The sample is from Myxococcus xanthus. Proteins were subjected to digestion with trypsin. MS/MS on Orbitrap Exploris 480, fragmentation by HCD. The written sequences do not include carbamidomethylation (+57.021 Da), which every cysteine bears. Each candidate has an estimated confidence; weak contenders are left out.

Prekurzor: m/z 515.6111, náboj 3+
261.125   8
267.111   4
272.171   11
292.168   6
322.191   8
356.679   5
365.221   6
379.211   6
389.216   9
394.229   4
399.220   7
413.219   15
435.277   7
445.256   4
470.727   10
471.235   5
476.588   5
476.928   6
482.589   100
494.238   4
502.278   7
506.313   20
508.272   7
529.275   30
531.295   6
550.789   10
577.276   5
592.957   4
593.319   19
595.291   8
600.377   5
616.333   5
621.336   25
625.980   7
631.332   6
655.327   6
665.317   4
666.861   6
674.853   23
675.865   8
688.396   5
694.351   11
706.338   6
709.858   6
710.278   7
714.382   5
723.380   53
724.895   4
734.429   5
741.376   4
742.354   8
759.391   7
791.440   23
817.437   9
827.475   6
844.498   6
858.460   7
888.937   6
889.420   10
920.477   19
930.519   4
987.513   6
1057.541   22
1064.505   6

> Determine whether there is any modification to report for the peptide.
Nope.

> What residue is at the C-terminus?
That is arginine (R).

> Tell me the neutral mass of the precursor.
Evaluating 3 × (m/z − 1.00728) gives 1543.811 Da.

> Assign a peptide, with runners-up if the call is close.
* VPYKHEGLDALFR (confidence 99%)

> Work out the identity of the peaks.
| m/z | ion |
|---|---|
| 322.191 | y_2 |
| 389.216 | int PYK |
| 435.277 | y_3 |
| 482.589 | y_12+++ |
| 506.313 | y_4 |
| 529.275 | y_9++ |
| 593.319 | y_10++ |
| 621.336 | y_5 |
| 674.853 | y_11++ |
| 714.382 | y_12-H2O++ |
| 723.380 | y_12++ |
| 734.429 | y_6 |
| 791.440 | y_7 |
| 920.477 | y_8 |
| 1057.541 | y_9 |